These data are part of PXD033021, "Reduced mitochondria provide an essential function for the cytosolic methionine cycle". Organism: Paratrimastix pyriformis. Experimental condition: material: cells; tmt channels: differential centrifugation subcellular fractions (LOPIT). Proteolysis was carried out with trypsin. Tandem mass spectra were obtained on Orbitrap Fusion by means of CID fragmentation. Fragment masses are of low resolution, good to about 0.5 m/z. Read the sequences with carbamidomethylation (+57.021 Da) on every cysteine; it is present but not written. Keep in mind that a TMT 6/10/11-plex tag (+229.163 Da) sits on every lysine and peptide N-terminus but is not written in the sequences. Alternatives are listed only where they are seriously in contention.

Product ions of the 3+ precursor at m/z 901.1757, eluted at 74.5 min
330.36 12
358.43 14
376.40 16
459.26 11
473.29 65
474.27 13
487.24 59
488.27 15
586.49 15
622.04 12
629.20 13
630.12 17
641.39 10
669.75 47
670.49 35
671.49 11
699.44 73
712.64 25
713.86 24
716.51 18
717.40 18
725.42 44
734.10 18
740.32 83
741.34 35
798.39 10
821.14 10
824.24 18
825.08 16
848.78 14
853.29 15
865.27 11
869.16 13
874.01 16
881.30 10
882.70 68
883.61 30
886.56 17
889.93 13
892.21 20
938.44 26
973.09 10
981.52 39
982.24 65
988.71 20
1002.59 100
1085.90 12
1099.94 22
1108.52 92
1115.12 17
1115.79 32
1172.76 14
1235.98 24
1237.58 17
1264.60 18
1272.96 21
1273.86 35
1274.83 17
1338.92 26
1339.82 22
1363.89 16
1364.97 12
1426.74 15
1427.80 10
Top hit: QEPGVPTPAEQPANKPEPK
Conf.: secure
Other candidates: none
Modifications: only the fixed ones
Formula: C112[13C]12H200N27[15N]3O36
Theoretical neutral mass: 2700.5055 Da
Bond coverage: 10 of 18
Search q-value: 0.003
Protein match: Uncharacterized protein (PAPYR_11318, A0ABQ8U5T1)
Taxon: Paratrimastix pyriformis
Observed mass: 2700.505 Da
Residues whose order the peaks leave open: P3-G4, P6-T7, P8-A9, P12-K15, P16-E17, P18-K19
Annotation:
m/z 473.29: y2
m/z 699.44: y4
m/z 1338.92: y8
m/z 734.10: y9(2+)
m/z 798.39: y10(2+)
m/z 882.70: y12(2+)
m/z 981.52: y14(2+)
m/z 1108.52: y17(2+)
m/z 1172.76: y18(2+)
m/z 487.24: b2
m/z 641.39: b4
m/z 740.32: b5
m/z 938.44: b7
m/z 1115.12: b17(2+)
m/z 459.26: a2
m/z 474.27: y2 isotope
m/z 488.27: b2 isotope
m/z 741.34: b5 isotope
m/z 1339.82: y8 isotope